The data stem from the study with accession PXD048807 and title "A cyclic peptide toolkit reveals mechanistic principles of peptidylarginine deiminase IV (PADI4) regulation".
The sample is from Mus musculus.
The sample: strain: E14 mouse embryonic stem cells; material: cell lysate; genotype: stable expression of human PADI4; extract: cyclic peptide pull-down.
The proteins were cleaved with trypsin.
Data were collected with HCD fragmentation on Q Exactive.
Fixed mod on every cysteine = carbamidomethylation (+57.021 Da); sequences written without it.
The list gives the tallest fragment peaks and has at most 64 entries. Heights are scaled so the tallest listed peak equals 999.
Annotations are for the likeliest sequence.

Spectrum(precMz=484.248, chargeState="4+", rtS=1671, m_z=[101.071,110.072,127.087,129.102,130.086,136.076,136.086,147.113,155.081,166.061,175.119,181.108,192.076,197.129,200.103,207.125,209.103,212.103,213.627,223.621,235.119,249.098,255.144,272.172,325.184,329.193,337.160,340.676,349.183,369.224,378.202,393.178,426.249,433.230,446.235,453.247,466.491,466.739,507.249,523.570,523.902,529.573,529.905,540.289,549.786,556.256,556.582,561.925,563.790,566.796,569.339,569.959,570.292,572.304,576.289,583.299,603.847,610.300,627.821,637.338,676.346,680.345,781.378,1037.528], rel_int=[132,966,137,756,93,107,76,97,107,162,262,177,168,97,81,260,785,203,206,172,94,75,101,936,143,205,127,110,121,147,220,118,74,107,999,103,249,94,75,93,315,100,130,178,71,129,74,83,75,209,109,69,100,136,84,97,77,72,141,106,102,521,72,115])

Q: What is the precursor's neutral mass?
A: The calculation (m/z − 1.00728) × 4 returns 1932.963 Da.

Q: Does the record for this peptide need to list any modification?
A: No reportable modification.

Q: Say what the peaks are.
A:
y1 +R: 175.12
y3 +SS: 349.18
y4 +P: 446.24
y4²⁺: 223.62
y5 +H: 583.30
y6 +P: 680.35
y6²⁺: 340.68
y10²⁺: 566.80
y10³⁺: 378.20
y16⁴⁺: 466.49
b2 +AH: 209.10
b3 +Q: 337.16
b9²⁺: 507.25
b10²⁺ +L: 563.79
b11²⁺ +Q: 627.82
b12²⁺ +P: 676.35
a2: 181.11
int. HP-CO: 207.13
int. PN: 212.10
int. HP: 235.12
int. PNL: 325.18
int. PNLQ: 453.25
immonium Q: 101.07
immonium H: 110.07
y16⁴⁺+i: 466.74

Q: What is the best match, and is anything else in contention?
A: AHQLQSHPNLQPHPSSR
Probability: 99%